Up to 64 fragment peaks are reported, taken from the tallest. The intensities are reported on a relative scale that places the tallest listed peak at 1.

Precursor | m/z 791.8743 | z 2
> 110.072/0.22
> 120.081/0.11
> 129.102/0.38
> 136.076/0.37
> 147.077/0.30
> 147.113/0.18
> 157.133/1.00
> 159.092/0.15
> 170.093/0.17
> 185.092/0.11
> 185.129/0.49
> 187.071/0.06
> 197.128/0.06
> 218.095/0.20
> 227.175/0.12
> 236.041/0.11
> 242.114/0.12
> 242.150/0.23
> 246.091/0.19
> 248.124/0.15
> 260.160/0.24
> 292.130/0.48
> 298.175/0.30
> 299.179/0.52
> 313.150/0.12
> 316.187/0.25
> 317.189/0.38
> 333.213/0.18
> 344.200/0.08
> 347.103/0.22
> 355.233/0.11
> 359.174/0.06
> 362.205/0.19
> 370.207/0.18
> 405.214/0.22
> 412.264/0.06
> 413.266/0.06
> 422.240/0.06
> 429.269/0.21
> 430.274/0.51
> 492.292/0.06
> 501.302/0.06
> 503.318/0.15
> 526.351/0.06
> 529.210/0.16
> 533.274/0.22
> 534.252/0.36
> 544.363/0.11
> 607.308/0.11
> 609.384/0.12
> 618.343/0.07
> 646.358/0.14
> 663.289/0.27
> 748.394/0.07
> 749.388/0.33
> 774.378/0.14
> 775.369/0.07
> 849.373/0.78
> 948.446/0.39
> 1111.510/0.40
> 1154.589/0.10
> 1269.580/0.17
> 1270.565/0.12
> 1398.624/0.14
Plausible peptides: {"AIEGTYVWEGDNTK": "99%"}
Formula: C70H103N17O25; Monoisotopic mass: 1581.7311 Da; Precursor error: +1.9 ppm; Bond coverage: 9 of 13; Protein match: Macrophage mannose receptor 1-like (NEMVEDRAFT_v1g238062, A7RGE1); Protein positions: 229-242; Species: Nematostella vectensis; Precursor neutral mass: 1581.734 Da; Order not fixed by the main ion series: A1-I2, G4-T5, G10-D11, N12-T13
Assignments:
157.133,a2
849.373,y7
185.129,b2
1111.510,y9
948.446,y8
129.102,y1-H2O
136.076,imm. Y
534.252,y5
663.289,y6
362.205,y3
147.113,y1
1269.580,y11
159.092,imm. W
1398.624,y12

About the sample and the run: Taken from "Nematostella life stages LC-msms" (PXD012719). The origin of the sample is Nematostella vectensis. Digestion protease: trypsin. MS used: Q Exactive. Note that fragments of known charge are reported as if singly charged.